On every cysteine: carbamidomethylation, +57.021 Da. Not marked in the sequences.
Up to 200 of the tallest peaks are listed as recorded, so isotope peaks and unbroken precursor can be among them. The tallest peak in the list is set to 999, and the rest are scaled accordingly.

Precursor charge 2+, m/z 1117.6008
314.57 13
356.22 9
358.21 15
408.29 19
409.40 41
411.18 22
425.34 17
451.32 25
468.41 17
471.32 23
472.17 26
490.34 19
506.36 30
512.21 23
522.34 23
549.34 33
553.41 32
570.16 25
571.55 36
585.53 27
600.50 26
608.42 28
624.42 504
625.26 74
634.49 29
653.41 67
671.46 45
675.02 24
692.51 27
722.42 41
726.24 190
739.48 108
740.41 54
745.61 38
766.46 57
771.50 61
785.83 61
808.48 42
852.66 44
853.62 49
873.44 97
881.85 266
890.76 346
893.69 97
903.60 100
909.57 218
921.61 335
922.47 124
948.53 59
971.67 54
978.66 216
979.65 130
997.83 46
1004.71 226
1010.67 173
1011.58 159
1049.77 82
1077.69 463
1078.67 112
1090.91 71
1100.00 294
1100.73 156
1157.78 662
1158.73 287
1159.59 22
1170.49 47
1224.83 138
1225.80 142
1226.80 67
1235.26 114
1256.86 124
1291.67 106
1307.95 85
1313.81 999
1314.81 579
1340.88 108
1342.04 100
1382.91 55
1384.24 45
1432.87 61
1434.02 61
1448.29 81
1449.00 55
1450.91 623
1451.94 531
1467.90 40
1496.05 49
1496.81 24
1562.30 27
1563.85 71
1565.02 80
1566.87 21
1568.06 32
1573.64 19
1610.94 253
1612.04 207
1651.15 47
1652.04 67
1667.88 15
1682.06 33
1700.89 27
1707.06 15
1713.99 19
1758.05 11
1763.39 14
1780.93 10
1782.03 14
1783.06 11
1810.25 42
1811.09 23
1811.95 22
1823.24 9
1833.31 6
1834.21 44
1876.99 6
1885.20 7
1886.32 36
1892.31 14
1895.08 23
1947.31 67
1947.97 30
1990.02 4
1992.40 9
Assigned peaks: 425.34 (y(3) +HLR) | 553.41 (y(4) +Q) | 624.42 (y(5) +A) | 739.48 (y(6) +D) | 852.66 (y(7) +L) | 909.57 (y(8) +G) | 1010.67 (y(9) +T) | 1157.78 (y(10) +F) | 1256.86 (y(11) +V) | 1313.81 (y(12) +G) | 1450.91 (y(13) +H) | 726.24 (y(13)++) | 1563.85 (y(14) +I) | 890.76 (y(16)++ +ES) | 1895.08 (y(17) +D) | 1004.71 (y(18)++ +L) | 671.46 (b(6)) | 921.61 (b(8) +IH) | 978.66 (b(9) +G) | 1077.69 (b(10) +V) | 1224.83 (b(11) +F) | 1382.91 (b(13) +TG) | 1496.05 (b(14) +L) | 1610.94 (b(15) +D) | 1682.06 (b(16) +A) | 722.42 (y(6)-NH3) | 1432.87 (y(13)-H2O) | 1876.99 (y(17)-H2O) | 653.41 (b(6)-H2O) | 766.46 (b(7)-H2O) | 903.60 (b(8)-H2O) | 1307.95 (b(12)-H2O) | 893.69 (a(8)) | 1049.77 (a(10)) | 1467.90 (a(14)) | 625.26 (y(5) isotope) | 740.41 (y(6) isotope) | 922.47 (b(8) isotope) | 979.65 (b(9) isotope) | 1078.67 (b(10) isotope) | 1158.73 (y(10) isotope) | 1314.81 (y(12) isotope) | 1434.02 (y(13)-H2O isotope) | 1451.94 (y(13) isotope) | 1565.02 (y(14) isotope) | 1612.04 (b(15) isotope)
Possible peptides:
* ILLDESIHGVFTGLDAQHLR, 0.99
Elemental formula: C100H160N28O30 | Backbone bonds with an ion: 15 of 19 | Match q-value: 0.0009 | Organism: Staphylococcus aureus

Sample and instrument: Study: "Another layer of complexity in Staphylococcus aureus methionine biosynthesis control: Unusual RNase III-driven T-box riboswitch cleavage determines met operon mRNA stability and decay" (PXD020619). Source organism: Staphylococcus aureus subsp. aureus str. Newman. The study examines how a T-box riboswitch and RNase III/RNase J-mediated RNA decay control the methionine biosynthesis operon metICFE-mdh in Staphylococcus aureus. For proteomics, bacteria grown in chemically defined medium without methionine were given methionine and sampled over time, both for label-free protein quantification and for protein half-life determination by a SILAC-style heavy/light arginine and lysine medium switch. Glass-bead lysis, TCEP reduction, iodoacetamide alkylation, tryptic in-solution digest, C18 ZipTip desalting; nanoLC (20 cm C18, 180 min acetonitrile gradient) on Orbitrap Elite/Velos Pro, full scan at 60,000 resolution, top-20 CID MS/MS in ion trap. Conditions of this sample: strain: Newman; material: cells; medium: chemically defined medium without methionine; treatment: methionine addition after methionine deprivation; dose: 10 mM methionine. The protease used was trypsin. The fragment scans are low resolution (about ±0.5 m/z).